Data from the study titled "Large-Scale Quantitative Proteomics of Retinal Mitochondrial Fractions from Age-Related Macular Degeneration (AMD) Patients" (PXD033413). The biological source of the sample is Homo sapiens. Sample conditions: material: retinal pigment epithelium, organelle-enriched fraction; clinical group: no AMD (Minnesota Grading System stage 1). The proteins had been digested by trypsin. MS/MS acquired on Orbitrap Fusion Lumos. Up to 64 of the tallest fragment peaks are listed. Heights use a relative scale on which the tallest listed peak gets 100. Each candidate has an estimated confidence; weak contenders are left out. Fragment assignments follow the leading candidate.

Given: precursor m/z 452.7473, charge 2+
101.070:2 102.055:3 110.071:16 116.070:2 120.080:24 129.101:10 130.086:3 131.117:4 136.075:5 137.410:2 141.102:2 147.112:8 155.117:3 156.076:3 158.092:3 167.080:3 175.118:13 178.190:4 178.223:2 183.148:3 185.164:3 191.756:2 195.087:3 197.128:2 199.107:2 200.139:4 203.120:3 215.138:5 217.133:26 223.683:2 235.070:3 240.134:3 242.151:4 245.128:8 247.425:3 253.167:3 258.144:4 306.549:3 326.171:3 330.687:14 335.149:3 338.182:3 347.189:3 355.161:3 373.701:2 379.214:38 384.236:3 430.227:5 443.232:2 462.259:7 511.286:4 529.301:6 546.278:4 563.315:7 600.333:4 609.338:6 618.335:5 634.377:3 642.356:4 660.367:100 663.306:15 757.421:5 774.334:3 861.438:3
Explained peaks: {"y1 +R": 175.118, "y5": 563.315, "y6 +P": 660.367, "y6^2": 330.687, "y7 +P": 757.421, "y7^2": 379.214, "b2 +FP": 245.128, "b4 +PT": 443.232, "y1-NH3": 158.092, "y6-H2O": 642.356, "a2": 217.133, "internal PT": 199.107, "imm. F": 120.080}
Putative peptide: FPPTSSLR, probability 99%
Mods: none | Chemical formula: C41H65N11O12 | Mass error: -1.5 ppm | Share of listed intensity explained: 54% | Cleavages seen: 5 of 7 | From protein: Tripeptidyl-peptidase 1 (TPP1, O14773) | Organism: Homo sapiens | Precursor neutral mass: 903.480 Da | Order not fixed by the main ion series: S5-L7